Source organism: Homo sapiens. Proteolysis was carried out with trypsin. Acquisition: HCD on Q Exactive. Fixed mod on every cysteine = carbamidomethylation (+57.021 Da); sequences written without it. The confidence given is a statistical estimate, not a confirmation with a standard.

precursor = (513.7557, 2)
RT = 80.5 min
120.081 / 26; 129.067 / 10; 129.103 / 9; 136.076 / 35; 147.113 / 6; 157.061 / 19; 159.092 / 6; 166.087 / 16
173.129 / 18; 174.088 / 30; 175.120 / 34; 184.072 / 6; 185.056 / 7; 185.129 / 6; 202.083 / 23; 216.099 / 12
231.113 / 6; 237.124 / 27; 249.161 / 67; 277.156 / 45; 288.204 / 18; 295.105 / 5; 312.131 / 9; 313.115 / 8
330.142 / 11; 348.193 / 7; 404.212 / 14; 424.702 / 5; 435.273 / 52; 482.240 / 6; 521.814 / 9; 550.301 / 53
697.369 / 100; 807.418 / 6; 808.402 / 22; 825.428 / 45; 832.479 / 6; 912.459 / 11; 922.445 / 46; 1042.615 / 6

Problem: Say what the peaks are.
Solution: {"y1": 175.120, "y2": 288.204, "y3": 435.273, "y4": 550.301, "y5": 697.369, "y6": 825.428, "y7": 912.459, "b2": 202.083, "b3": 330.142, "y6-H2O": 807.418, "y6-NH3": 808.402, "y6-H2O^2+": 404.212, "b2-H2O": 184.072, "b2-NH3": 185.056, "b3-H2O": 312.131, "b3-NH3": 313.115, "a2": 174.088, "int. SQ": 216.099, "Imm-F": 120.081}

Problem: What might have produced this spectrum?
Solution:
#1 NSQFDFLR: firm

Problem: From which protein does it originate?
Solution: Splicing factor, suppressor of white-apricot homolog (SFSWAP, Q12872), residues 237 to 244.

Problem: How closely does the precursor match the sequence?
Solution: Calc. m/z 513.7538, error +3.7 ppm.